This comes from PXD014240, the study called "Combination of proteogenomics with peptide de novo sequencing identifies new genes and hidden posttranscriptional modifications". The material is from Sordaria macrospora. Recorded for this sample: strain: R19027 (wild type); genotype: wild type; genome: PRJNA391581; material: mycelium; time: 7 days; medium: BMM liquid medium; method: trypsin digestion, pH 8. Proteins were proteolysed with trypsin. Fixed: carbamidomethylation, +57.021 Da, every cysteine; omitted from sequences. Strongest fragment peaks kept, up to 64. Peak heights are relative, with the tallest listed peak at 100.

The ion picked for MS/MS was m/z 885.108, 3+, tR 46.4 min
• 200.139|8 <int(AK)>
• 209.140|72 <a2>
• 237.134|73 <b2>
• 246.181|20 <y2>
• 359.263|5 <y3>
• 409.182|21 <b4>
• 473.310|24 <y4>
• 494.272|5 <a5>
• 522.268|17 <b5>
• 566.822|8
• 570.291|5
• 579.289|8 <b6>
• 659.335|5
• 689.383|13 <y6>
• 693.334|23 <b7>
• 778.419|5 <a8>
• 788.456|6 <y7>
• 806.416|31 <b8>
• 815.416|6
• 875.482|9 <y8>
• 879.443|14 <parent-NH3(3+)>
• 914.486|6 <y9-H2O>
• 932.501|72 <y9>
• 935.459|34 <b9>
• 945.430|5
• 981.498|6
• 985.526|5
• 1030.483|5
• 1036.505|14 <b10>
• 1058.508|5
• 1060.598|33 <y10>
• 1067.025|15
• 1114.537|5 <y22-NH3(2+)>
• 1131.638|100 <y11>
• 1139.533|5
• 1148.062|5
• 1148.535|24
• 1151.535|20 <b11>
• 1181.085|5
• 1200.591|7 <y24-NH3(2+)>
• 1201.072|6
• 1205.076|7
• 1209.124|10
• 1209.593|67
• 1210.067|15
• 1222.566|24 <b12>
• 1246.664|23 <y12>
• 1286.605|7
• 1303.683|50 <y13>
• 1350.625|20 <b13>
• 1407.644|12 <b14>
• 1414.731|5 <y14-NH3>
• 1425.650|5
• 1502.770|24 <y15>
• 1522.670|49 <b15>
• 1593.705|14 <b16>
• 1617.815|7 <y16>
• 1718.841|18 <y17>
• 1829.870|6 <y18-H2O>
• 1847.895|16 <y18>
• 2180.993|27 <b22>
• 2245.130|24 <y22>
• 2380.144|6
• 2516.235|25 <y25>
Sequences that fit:
1. HVGDLGNLETDAQGN(+0.98)AKGSVTDNLVK (prob. 0.99)
Modified residues: deamidation on N15 | Chemical formula: C110H181N33O43 | Backbone bonds with an ion: 22 of 25 | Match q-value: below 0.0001 | Source protein: Superoxide dismutase [Cu-Zn] (SMACR_05035, A0A8S9A5J0) | Position in protein: 81-106 | Organism: Sordaria macrospora